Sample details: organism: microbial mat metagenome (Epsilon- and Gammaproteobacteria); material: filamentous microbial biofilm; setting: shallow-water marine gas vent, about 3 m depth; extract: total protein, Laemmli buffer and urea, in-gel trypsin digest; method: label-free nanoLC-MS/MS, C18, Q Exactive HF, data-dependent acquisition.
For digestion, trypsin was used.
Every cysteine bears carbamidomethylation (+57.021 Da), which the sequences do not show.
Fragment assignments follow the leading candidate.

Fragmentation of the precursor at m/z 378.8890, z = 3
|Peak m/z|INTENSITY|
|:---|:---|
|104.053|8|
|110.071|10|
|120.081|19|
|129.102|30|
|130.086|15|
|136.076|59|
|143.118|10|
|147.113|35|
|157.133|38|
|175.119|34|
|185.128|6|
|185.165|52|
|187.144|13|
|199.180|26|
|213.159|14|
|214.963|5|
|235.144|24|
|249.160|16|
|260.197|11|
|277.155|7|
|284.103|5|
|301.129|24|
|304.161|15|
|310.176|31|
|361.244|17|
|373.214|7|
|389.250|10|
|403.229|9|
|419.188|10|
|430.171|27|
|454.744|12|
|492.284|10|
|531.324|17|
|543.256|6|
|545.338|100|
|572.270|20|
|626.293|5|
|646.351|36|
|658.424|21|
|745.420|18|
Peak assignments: 136.08 Y immonium | 175.12 y1 | 199.18 a2 | 373.21 y6++ | 403.23 y3 | 454.74 y7++ | 531.32 y4 | 646.35 y5 | 745.42 y6
Peptide: IIYVN[Deamidated]KLDR - 99%
Modified residues: deamidation on N5
Calculated monoisotopic mass: 1133.6445 Da
Precursor error: +0.6 ppm
Explained intensity: 26%
Cleavages seen: 6 of 8
Precursor neutral mass: 1133.645 Da
Stretches of unproven order: L7-D8